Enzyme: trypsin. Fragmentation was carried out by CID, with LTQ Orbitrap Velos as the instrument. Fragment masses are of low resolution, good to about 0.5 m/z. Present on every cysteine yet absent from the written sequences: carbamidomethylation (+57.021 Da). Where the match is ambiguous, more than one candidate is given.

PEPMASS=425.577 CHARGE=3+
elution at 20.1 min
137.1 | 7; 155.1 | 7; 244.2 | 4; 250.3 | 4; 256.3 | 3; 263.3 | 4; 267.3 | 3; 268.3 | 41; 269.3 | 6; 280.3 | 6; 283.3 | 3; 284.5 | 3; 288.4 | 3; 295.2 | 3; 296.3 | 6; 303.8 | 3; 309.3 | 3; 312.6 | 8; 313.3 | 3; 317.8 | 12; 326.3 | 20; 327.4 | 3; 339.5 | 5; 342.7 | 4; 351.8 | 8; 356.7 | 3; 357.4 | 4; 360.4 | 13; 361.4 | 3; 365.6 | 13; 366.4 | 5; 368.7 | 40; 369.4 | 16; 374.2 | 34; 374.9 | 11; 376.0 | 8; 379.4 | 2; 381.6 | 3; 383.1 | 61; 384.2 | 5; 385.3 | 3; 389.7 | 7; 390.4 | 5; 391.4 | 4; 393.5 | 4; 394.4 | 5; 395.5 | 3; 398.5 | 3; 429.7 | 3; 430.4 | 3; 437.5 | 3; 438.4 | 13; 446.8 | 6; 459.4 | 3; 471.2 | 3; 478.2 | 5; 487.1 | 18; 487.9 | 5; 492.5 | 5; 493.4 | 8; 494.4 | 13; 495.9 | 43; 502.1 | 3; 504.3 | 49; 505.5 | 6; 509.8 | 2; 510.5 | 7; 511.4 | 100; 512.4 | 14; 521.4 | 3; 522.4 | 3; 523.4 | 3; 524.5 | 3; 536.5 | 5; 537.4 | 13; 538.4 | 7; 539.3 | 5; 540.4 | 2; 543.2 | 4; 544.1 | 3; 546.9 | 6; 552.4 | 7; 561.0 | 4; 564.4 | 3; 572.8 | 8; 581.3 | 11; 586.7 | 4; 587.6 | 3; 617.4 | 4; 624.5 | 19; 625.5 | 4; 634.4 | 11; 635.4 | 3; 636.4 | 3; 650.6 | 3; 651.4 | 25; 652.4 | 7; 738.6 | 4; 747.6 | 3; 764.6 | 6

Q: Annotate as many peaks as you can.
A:
m/z 155.1: y1 +K[+8.0142]
m/z 268.3: y2 +I
m/z 511.4: y4 +QD
m/z 624.5: y5 +L
m/z 581.3: y9++
m/z 280.3: b2 +IR[+10.0083]
m/z 537.4: b4 +EQ
m/z 651.4: b5 +N
m/z 326.3: b5++
m/z 383.1: b6++ +L
m/z 504.3: b8++ +QD
m/z 494.4: y4-NH3
m/z 512.4: y4 iso1
m/z 625.5: y5 iso1
m/z 652.4: b5 iso1

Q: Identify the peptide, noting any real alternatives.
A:
#1 IR[+10.0083]EQNLQDIK[+8.0142]	0.99

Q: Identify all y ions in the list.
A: y1, y2, y4, y5 and y9.

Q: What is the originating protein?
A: Alpha-adducin (Add1, Q9QYC0), residues 506 to 515.